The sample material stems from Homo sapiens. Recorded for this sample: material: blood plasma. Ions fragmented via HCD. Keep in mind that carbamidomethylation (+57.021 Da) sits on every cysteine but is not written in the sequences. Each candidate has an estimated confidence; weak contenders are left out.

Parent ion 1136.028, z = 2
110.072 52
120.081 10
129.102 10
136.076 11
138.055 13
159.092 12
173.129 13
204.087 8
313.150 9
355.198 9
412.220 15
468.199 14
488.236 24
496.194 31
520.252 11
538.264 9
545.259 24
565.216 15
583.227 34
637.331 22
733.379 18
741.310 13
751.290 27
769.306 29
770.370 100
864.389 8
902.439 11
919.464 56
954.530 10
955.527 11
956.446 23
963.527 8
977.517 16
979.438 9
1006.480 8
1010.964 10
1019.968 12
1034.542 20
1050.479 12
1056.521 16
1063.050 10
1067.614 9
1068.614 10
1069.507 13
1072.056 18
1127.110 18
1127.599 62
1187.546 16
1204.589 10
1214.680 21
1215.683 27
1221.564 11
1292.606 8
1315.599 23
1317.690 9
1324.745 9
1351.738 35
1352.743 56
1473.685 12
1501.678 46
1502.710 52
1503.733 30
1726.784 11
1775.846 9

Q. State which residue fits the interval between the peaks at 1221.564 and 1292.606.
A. Observed difference: 71.042. Matching residue: alanine (A). Residue mass: 71.037.

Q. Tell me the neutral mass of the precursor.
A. The m/z less the proton mass (1.00728), all multiplied by 2, is 2270.041 Da.

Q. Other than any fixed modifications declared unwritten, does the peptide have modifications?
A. No modification to report.

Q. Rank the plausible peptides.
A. DGWHSWPIAHQWPQGPSAVD (secure)

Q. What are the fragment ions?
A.
y8 770.370
H immonium 110.072
b12 1501.678
b5 583.227
b4 496.194
b6 769.306
b6-H2O 751.290
y5 488.236
y6 545.259
y9 956.446
b11 1315.599
int(PIAHQW) 733.379
b10 1187.546
b5-H2O 565.216
a4 468.199
b19++ 1069.507
a6 741.310
a12 1473.685
b9 1050.479
W immonium 159.092
b18++ 1019.968
y11 1221.564
b14 1726.784
b18-H2O++ 1010.964
y16 1775.846
b8 979.438
int(PQGPSA) 538.264
int(PSAV) 355.198
int(GPSA) 313.150
y12 1292.606

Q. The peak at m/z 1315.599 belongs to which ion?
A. m/z 1315.599: b11, the first 11 residues (DGWHSWPIAHQ), charge 1+.

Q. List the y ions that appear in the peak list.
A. y5, y6, y8, y9, y11, y12 and y16.